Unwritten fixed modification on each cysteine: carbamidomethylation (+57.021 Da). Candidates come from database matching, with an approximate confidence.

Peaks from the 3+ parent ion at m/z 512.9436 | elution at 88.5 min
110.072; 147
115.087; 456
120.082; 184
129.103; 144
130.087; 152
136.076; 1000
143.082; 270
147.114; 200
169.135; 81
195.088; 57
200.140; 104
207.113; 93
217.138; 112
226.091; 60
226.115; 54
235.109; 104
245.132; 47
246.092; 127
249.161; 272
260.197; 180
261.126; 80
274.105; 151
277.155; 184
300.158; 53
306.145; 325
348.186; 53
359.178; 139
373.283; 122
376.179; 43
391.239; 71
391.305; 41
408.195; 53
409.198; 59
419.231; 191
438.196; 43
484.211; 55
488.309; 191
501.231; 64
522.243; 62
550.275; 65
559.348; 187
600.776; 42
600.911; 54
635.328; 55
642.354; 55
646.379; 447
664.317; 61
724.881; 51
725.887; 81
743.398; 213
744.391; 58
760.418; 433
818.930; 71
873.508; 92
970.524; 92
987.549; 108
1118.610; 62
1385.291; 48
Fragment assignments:
m/z 147.114: y1 +K
m/z 260.197: y2 +L
m/z 373.283: y3 +L
m/z 488.309: y4 +D
m/z 559.348: y5 +A
m/z 646.379: y6 +S
m/z 760.418: y7 +N
m/z 873.508: y8 +L
m/z 987.549: y9 +N
m/z 143.082: b2 +AA
m/z 306.145: b3 +Y
m/z 419.231: b4 +L
m/z 550.275: b5 +M
m/z 664.317: b6 +N
m/z 129.103: y1-H2O
m/z 130.087: y1-NH3
m/z 743.398: y7-NH3
m/z 970.524: y9-NH3
m/z 724.881: y13-NH3++
m/z 115.087: a2
m/z 207.113: int AY-CO
m/z 217.138: int LM-CO
m/z 235.109: int AY
m/z 245.132: int LM
m/z 246.092: int MN
m/z 249.161: int YL-CO
m/z 274.105: int SAD
m/z 277.155: int YL
m/z 300.158: int ADL
m/z 359.178: int LMN
m/z 408.195: int YLM
m/z 522.243: int YLMN
m/z 136.076: Imm-Y
Likeliest peptide: AAYLMNLNSADLLK
Confidence: 99%
Alternative assignments: none found
Modified residues: none
Chemical formula: C68H113N17O21S
Calculated monoisotopic mass: 1535.8018 Da
Precursor error: +4.7 ppm
Intensity explained: 79%
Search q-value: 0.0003

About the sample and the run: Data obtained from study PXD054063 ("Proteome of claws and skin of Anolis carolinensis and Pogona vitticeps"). Species in the dataset: Anolis carolinensis and Pogona vitticeps. Recorded for this sample: material: back skin. enzyme=trypsin. Setup: Orbitrap Exploris 480, HCD.